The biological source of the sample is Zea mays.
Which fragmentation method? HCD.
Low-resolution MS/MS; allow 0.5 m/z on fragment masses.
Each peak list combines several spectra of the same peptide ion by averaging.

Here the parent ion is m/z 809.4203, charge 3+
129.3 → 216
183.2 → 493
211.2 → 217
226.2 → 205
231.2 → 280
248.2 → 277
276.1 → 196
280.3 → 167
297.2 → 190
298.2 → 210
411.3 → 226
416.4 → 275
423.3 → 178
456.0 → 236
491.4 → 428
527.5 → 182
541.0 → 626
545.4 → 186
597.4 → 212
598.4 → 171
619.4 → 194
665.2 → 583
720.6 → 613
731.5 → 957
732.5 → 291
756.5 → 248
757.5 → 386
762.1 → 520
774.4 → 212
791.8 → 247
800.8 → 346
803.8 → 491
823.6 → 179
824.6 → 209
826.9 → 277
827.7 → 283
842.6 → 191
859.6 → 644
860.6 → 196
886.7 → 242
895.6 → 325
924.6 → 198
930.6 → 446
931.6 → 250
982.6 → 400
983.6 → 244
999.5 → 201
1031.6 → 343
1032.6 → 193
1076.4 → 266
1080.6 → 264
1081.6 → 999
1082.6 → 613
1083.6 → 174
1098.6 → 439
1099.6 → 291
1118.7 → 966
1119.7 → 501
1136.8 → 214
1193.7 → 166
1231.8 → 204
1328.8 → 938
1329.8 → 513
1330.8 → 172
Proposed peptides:
1) QFFVDHPGAVPISTAQGEELRK (99%)
PTMs: none; Monoisotopic mass: 2425.2390 Da; Bond coverage: 14 of 21
Identified fragments: 248.2 = a2, 276.1 = b2, 411.3 = y11+++, 416.4 = y3, 423.3 = b3, 545.4 = y4, 619.4 = b5-H2O, 665.2 = y12++, 731.5 = y6, 732.5 = y6 13C, 756.5 = b6-H2O, 774.4 = b6, 803.8 = parent-H2O+++, 826.9 = y16++, 859.6 = y7, 860.6 = y7 13C, 886.7 = y17-H2O++, 895.6 = y17++, 930.6 = y8, 931.6 = y8 13C, 982.6 = b9-NH3, 983.6 = b9-NH3 13C, 999.5 = b9, 1031.6 = y9, 1032.6 = y9 13C, 1076.4 = y20++, 1080.6 = b10-H2O, 1081.6 = b10-NH3, 1082.6 = b10-NH3 13C, 1098.6 = b10, 1099.6 = b10 13C, 1118.7 = y10, 1119.7 = y10 13C, 1231.8 = y11, 1328.8 = y12, 1329.8 = y12 13C